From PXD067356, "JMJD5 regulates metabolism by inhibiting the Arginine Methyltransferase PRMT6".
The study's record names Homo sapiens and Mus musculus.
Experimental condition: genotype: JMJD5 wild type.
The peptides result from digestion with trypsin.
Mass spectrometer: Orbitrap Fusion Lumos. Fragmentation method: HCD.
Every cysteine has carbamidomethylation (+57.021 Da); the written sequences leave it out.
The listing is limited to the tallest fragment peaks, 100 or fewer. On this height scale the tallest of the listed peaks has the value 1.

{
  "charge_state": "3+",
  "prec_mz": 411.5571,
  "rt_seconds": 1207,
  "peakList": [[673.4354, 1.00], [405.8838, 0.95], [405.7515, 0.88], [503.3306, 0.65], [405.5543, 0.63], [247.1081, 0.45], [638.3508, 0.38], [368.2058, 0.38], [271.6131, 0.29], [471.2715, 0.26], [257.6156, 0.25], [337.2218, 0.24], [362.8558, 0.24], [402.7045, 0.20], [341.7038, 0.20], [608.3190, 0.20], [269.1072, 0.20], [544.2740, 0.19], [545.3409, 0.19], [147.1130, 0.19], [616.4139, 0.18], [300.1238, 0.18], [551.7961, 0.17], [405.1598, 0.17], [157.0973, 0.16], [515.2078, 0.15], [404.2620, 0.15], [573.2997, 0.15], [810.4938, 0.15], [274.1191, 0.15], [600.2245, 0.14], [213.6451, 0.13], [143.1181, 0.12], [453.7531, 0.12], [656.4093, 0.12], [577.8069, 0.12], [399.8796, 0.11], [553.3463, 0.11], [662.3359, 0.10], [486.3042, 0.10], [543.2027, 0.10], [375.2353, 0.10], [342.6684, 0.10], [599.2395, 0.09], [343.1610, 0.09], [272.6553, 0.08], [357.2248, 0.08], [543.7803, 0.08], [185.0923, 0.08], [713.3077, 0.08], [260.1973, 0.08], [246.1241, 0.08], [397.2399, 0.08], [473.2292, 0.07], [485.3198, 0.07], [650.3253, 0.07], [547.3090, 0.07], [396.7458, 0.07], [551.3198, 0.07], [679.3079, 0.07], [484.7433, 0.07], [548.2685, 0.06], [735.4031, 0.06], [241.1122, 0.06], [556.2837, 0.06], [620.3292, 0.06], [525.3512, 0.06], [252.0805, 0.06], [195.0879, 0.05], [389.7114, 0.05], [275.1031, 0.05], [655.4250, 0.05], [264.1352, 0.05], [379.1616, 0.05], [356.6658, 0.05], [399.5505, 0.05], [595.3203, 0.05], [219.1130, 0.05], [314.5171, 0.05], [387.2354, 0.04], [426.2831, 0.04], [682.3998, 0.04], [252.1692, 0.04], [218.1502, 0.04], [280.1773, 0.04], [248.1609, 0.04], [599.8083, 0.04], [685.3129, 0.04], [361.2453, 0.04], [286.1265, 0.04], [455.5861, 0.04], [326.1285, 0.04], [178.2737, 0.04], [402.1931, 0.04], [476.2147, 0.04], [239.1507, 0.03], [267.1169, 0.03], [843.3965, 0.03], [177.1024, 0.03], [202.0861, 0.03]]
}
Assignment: QYMHGIVRTK (confidence 99%)
Modifications: none
Theoretical neutral mass: 1231.6496 Da
Precursor error: -0.1 ppm
Share of listed intensity explained: 56%
Bonds covered: 8 of 9
Species: Homo sapiens
Ions assigned: y6 673.44 | parent-NH3^3 405.88 | y7^2 405.75 | y4 503.33 | parent-H2O^3 405.55 | b4-H2O^2 271.61 | y8^2 471.27 | y6^2 337.22 | int. MH 269.11 | y1 147.11 | y5 616.41 | b5-H2O^2 300.12 | b3-H2O 405.16 | y3 404.26 | y7 810.49 | b2-H2O 274.12 | b5-NH3 600.22 | y6-NH3 656.41 | y4-NH3 486.30 | b4-NH3 543.20 | b5-H2O 599.24 | int. VRT 357.22 | b9^2 543.78 | b6-NH3 713.31 | y7-NH3^2 397.24 | y4-H2O 485.32 | y7-H2O^2 396.75 | b8-NH3^2 484.74 | int. MH-CO 241.11 | int. HG 195.09 | b2-NH3 275.10 | y6-H2O 655.43 | a2 264.14 | b6-H2O^2 356.67 | y8^3 314.52 | y3-NH3 387.24 | int. GIVR 426.28 | y4^2 252.17 | y2 248.16 | int. MHG 326.13